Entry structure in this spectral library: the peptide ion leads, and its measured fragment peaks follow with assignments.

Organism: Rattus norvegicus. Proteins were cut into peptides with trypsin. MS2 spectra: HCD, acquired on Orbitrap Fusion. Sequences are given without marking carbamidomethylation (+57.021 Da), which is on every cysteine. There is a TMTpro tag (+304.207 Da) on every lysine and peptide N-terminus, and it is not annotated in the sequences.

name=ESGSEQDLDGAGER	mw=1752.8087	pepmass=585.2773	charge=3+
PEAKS
489.2423(100) [y5] | 175.1192(72) [y1] | 578.3115(59) [b3] | 604.2711(58) [y6] | 665.3443(55) [b4] | 647.3331(49) [b4-H2O]
226.6366(43) | 434.2576(40) [b1] | 305.2150(37) [cleaved tag] | 794.3851(36) [b5] | 322.2134(34) | 717.3541(32) [y7]
832.3794(32) [y8] | 521.2902(29) [b2] | 230.1706(29) | 321.2098(18) | 158.0927(17) [y1-NH3] | 226.6435(17)
361.1840(13) [y3] | 344.1574(13) [y3-NH3] | 201.1238(12) | 663.3282(11) | 637.3468(11) [a4] | 172.0923(10) [y3-H2O(2+)]
374.6942(10) | 199.0715(10) | 388.6908(10) | 505.3334(10) | 253.9611(9) | 226.0823(9)
591.3419(9) | 1402.5492(9) | 1071.4136(9) | 1596.6656(9) | 187.0717(8) [int. GE] | 167.4910(8)
766.3904(8) [a5] | 667.3752(8) | 606.3087(8) | 138.5441(8) | 624.4225(8) | 270.1083(8)
361.6441(8) | 1299.4828(8) | 272.8939(8) | 653.6682(8) | 500.9337(8) | 1099.7871(8)
136.0758(8) | 145.6185(7) | 225.2664(7) | 264.1439(7)
How sure: 99%

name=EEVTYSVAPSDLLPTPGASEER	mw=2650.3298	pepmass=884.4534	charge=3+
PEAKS
943.4501(100) [y9] | 300.1195(49) [int. PSD] | 662.3696(47) [b3] | 995.5031(39) [y19(2+)] | 763.4171(37) [b4] | 136.0760(34) [immonium Y]
745.3491(31) [y7] | 563.3011(25) [b2] | 745.4068(23) [b4-H2O] | 1013.5137(23) [b6] | 413.2039(19) [int. PSDL] | 1183.6190(17) [b8]
1094.5718(16) [b7-H2O] | 334.1403(16) | 385.2089(15) | 282.1090(15) [int. PSD-H2O] | 1468.7302(15) [y14] | 175.1194(15) [y1]
926.4824(14) [b5] | 304.1620(13) [y2] | 1056.5345(12) [y10] | 498.2550(11) | 434.2580(11) [b1] | 1169.6185(10) [y11]
925.4386(9) [y9-H2O] | 728.3219(9) [y7-NH3] | 382.2121(9) | 233.0925(9) | 371.1569(9) [int. APSD] | 1112.5825(8) [b7]
373.1782(8) [y7(2+)] | 899.4235(7) | 373.2070(7) | 908.4700(7) [b5-H2O] | 454.7388(7) | 171.1132(7) [int. VA]
648.2965(6) [y6] | 634.3749(6) [a3] | 498.2928(6) | 685.3167(6) | 185.0926(6) [int. PS] | 926.4294(5) [y9-NH3]
226.1191(5) [int. PGA] | 199.1081(4) [int. PT] | 898.4868(4) [a5] | 353.1462(4) | 526.2888(4) [int. PSDLL] | 719.3909(4)
230.1708(4) | 520.2377(4) [y4] | 846.3966(4) [y8] | 305.2149(3) [cleaved tag] | 571.2369(3) [int. PGASEE] | 507.2605(3)
442.1940(3) [int. PGASE] | 187.1081(3) [int. SV] | 994.4994(3) | 169.0976(3) [int. AP] | 155.0818(3) [int. PG] | 456.2458(3)
489.2494(3) | 661.3657(3) | 1012.5089(3) | 157.0975(3) [int. PS-CO] | 591.2747(3) [y5] | 1084.5876(3) [a7]
484.2412(3) | 141.1025(3) [int. AP-CO] | 313.1512(3) [int. PGAS] | 232.1408(3) | 535.3062(3) [a2] | 1371.6766(2) [y13]
985.5185(2) [a6] | 181.0975(2) [int. PT-H2O] | 547.7897(2) | 588.2639(2) | 316.1508(2) [int. SDL] | 1284.6478(2) [y12]
229.1187(2) [int. EV] | 1539.7666(2) [y15] | 406.2632(2) [a1] | 433.2055(2) [y3] | 159.1131(2) [int. SV-CO] | 158.0927(2) [y1-NH3]
424.1835(2) | 762.4139(2) | 237.1239(2) | 167.0819(2) [int. PS-H2O] | 1450.7178(2) [y14-H2O] | 451.3215(2)
201.1239(2) [int. VT] | 295.1408(2) | 216.0660(2) | 589.2474(2) | 480.2825(2) | 766.4772(2)
735.4211(2) [a4] | 440.7415(2) | 406.1731(2) | 211.1444(2) [int. LP]
How sure: 99%

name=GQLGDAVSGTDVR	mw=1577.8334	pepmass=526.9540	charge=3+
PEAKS
490.2955(100) [b2] | 274.1877(95) [y2] | 634.3173(50) [y6] | 775.4286(41) [b5] | 175.1193(30) [y1] | 491.2793(20)
362.2365(20) [b1] | 462.3004(17) [a2] | 547.2842(14) [y5] | 226.3003(13) | 733.3835(12) [y7] | 420.2417(12)
846.4649(11) [b6] | 349.1837(11) | 300.6753(10) | 379.2633(10) | 286.1402(9) [int. LGD] | 603.3793(9) [b3]
305.2149(8) [cleaved tag] | 451.3204(8) | 226.3184(6) | 226.2924(6) | 226.3133(6) | 230.1709(5)
257.1613(5) [y2-NH3] | 158.0929(5) [y1-NH3] | 399.7071(5) | 187.1080(5) [int. VS] | 651.4375(4) | 314.6720(4)
159.0922(4) | 187.0714(4) [int. DA] | 256.0935(3) | 323.2258(3) | 334.1965(3) | 143.1184(3) [int. LG-CO]
390.7030(3) | 198.0881(3) | 660.4028(3) [b4] | 361.1355(3) [int. SGTD] | 226.3076(3) | 297.1562(3)
239.1509(3) | 308.6570(3) [y6-H2O(2+)] | 171.1133(3) [int. LG] | 243.1753(3) | 170.1591(3) | 992.6840(3)
544.6462(3) | 233.1808(3) | 538.3530(3) | 120.0813(2) | 226.3234(2) | 530.3267(2)
242.2918(2) | 282.1147(2) | 597.7643(2) | 122.3732(2) | 242.4395(2) | 648.8378(2)
230.1140(2) | 183.3484(2) | 276.2167(2)
How sure: 99%

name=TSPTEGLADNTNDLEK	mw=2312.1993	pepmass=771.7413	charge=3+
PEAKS
877.4597(100) [b6] | 451.3207(96) [y1] | 580.3640(67) [y2] | 493.2953(63) [b2] | 693.4482(33) [y3] | 990.5439(30) [b7]
406.2626(29) [b1] | 820.4381(26) [b5] | 691.3953(23) [b4] | 230.1704(23) | 562.3538(22) [a3] | 305.2149(22) [cleaved tag]
430.2287(20) | 475.2843(17) [b2-H2O] | 216.0982(16) [int. NT] | 401.7175(16) | 226.8030(15) | 439.2339(15)
239.0954(15) | 230.0777(14) [int. DN] | 922.5183(14) [y5] | 225.0433(14) | 808.4753(12) [y4] | 331.1252(12) [int. DNT]
428.1425(12) | 962.5490(12) [a7] | 1061.5789(10) [b8] | 673.3835(10) [b4-H2O] | 187.0716(10) [int. EG] | 171.1131(10) [int. GL]
1176.6075(9) [b9] | 233.1806(9) | 388.2881(8) | 337.1957(8) | 313.1144(8) [int. DNT-H2O] | 314.0983(8)
299.0623(8) | 792.4420(7) [a5] | 167.0558(7) | 388.2522(7) | 323.1982(4) | 141.0661(4)
143.1182(4) [int. GL-CO] | 663.4004(4) [a4] | 221.0848(4) | 385.1728(4) [int. PTEG] | 1290.6534(4) [b10] | 440.2837(3)
362.2363(3) | 199.0714(3) | 384.1519(3) | 229.1189(3) [int. DL] | 465.3004(3) [a2] | 181.0976(3) [int. PT-H2O]
341.1095(3) | 242.1503(3) [int. GLA] | 199.1082(3) [int. PT] | 421.2232(3) | 1023.5670(3) [y6] | 859.4479(3) [b6-H2O]
198.0874(3) [int. NT-H2O] | 411.1155(3) | 449.2684(3) | 201.1239(3) [int. DL-CO] | 171.0767(3) | 378.2679(3) [a1]
647.3703(3) | 286.6727(3) | 301.1150(3) [int. ADN] | 542.1851(3) | 310.1401(3) | 159.0766(3) [int. EG-CO]
232.1770(2) | 382.1362(2) | 339.1311(2) | 450.3170(2) | 403.1837(2) | 876.4560(2)
281.6795(2) [y2-H2O(2+)] | 369.1773(2) | 431.2559(2) | 202.0826(2) [int. DN-CO] | 136.0758(2) | 283.1036(2)
367.1617(2) | 295.1036(2) | 1353.0641(2) | 277.6209(2) | 849.4636(2) [a6] | 185.0558(2)
1475.0137(2) | 268.1295(2) | 813.9857(2) | 225.7475(2) | 380.9902(2) | 1158.6006(2) [b9-H2O]
592.6000(2) | 144.8364(2) | 254.1509(2) | 939.4433(2)
How sure: 99%

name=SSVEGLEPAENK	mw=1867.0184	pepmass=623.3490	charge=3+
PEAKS
764.4116(100) [b5] | 169.0974(42) [int. PA] | 565.3639(40) [y2] | 141.1025(39) [int. PA-CO] | 578.3480(34) [b3] | 707.3908(31) [b4]
451.3205(30) [y1] | 479.2791(28) [b2] | 694.4065(28) [y3] | 862.4959(22) [y5] | 305.2148(22) [cleaved tag] | 877.4957(20) [b6]
388.2883(19) | 765.4439(17) [y4] | 431.7520(14) [y5(2+)] | 392.2468(14) [b1] | 1006.5403(14) [b7] | 298.1401(14) [int. EPA]
550.3532(13) [a3] | 849.5007(12) [a6] | 230.1706(11) | 143.1181(10) [int. GL-CO] | 676.3967(8) [y3-H2O] | 461.2686(8) [b2-H2O]
201.0873(7) [int. AE] | 233.1807(6) | 548.3372(6) [y2-NH3] | 746.4012(5) [b5-H2O] | 173.0925(5) [int. AE-CO] | 560.3370(5) [b3-H2O]
225.4790(4) | 679.3960(4) [a4] | 171.1131(4) [int. GL] | 354.1990(4) | 978.5464(4) [a7] | 677.3738(4) [y3-NH3]
413.1664(4) | 187.0716(4) [int. EG] | 412.1830(3) [int. PAEN] | 243.1341(3) [int. LE] | 232.1774(3) | 257.6693(3)
181.0975(3) | 416.2622(3) | 225.4721(3) | 226.0824(3) [int. EN-H2O] | 763.4087(3) | 209.0925(3)
289.6774(3) | 175.1193(3) | 423.2383(3) [y5-NH3(2+)] | 364.2518(3) [a1] | 359.7066(2) | 169.0609(2) [int. EG-H2O]
451.2840(2) [a2] | 252.1342(2) | 307.1852(2) | 181.0611(2) | 270.1451(2) | 422.7466(2) [y5-H2O(2+)]
382.7090(2) | 736.4167(2) [a5] | 330.1877(2) | 244.0934(1) [int. EN] | 450.3174(1) | 705.3741(1)
461.3048(1) | 323.2250(1) | 633.3539(1) | 828.4937(1)
How sure: 99%